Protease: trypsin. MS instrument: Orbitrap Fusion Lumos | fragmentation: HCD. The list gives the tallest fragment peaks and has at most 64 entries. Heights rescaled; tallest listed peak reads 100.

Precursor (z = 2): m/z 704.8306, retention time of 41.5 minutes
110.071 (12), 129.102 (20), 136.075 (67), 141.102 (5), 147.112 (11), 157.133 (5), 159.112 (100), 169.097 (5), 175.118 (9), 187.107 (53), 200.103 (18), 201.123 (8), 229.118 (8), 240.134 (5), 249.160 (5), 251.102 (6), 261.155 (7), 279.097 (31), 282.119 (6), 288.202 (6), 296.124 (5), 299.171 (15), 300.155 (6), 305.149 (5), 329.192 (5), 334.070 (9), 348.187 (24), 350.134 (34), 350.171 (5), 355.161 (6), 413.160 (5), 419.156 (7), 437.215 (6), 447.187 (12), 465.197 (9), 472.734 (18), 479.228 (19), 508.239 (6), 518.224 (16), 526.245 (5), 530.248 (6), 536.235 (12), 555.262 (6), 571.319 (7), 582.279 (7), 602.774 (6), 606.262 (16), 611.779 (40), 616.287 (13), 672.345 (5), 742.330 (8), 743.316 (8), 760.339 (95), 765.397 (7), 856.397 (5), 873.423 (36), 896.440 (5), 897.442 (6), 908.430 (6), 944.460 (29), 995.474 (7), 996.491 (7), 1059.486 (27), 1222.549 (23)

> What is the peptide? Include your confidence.
SVYDALGSHMSNK
Est. probability: 99%

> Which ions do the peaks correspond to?
147.11 = y1, 261.16 = y2, 348.19 = y3, 479.23 = y4, 616.29 = y5, 760.34 = y7, 873.42 = y8, 437.22 = y8++, 944.46 = y9, 472.73 = y9++, 1059.49 = y10, 530.25 = y10++, 1222.55 = y11, 611.78 = y11++, 187.11 = b2, 350.17 = b3, 465.20 = b4, 536.24 = b5, 129.10 = y1-H2O, 742.33 = y7-H2O, 743.32 = y7-NH3, 856.40 = y8-NH3, 602.77 = y11-H2O++, 169.10 = b2-H2O, 447.19 = b4-H2O, 518.22 = b5-H2O, 159.11 = a2, 508.24 = a5, 251.10 = int. YD-CO, 279.10 = int. YD, 282.12 = int. GSH, 300.16 = int. DAL, 350.13 = int. YDA, 413.16 = int. GSHM, 110.07 = imm(H), 136.08 = imm(Y)